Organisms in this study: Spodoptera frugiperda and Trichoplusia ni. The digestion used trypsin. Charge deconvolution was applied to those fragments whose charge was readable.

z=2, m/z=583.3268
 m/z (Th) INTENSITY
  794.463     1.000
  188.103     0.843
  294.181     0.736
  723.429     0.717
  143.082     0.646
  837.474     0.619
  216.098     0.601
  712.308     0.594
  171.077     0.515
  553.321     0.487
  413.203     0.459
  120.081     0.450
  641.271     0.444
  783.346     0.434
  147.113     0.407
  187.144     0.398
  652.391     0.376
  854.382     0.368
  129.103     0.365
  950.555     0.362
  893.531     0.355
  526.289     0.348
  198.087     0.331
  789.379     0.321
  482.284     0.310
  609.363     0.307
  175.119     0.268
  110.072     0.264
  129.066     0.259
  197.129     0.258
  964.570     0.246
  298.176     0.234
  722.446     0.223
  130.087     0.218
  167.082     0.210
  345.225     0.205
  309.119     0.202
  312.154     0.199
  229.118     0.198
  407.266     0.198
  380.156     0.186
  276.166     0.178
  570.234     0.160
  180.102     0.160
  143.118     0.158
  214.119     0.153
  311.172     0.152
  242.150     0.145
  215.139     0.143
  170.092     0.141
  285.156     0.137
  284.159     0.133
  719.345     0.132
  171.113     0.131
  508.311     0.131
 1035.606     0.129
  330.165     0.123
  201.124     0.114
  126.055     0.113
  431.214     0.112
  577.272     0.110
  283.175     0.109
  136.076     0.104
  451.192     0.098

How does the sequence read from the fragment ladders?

Neutral precursor mass: 1164.639 Da, from m/z 583.3268 at charge 2+.

y ladder (C-terminus first), start = water + proton (19.018):
y1 147.113: +128.095 = K
y2 294.181: +147.068 = F
y3 407.266: +113.085 = L/I
y4 508.311: +101.045 = T
y5 609.363: +101.052 = T
y6 722.446: +113.083 = L/I
y7 837.474: +115.028 = D
y8 950.555: +113.081 = L/I
From the last y ion up to MH+: 215.09 = possibly N + T, or Q + S (order not shown)

That gives [gap 215.09]LDLTTLFK; these steps do not settle the rest. Read L as L or I.

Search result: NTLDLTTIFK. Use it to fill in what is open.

- NT: calculated 215.091, observed 215.09
Total: 1164.639 Da calculated, 1164.639 Da from the precursor.

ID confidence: firm
Peak assignments: 147.113 [y1], 294.181 [y2], 407.266 [y3], 508.311 [y4], 609.363 [y5], 722.446 [y6], 837.474 [y7], 950.555 [y8], 216.098 [b2], 129.103 [y1-H2O], 130.087 [y1-NH3], 198.087 [b2-H2O], 311.172 [b3-H2O], 312.154 [b3-NH3], 188.103 [a2], 330.165 [int. TLD], 431.214 [int. DLTT], 120.081 [immonium F]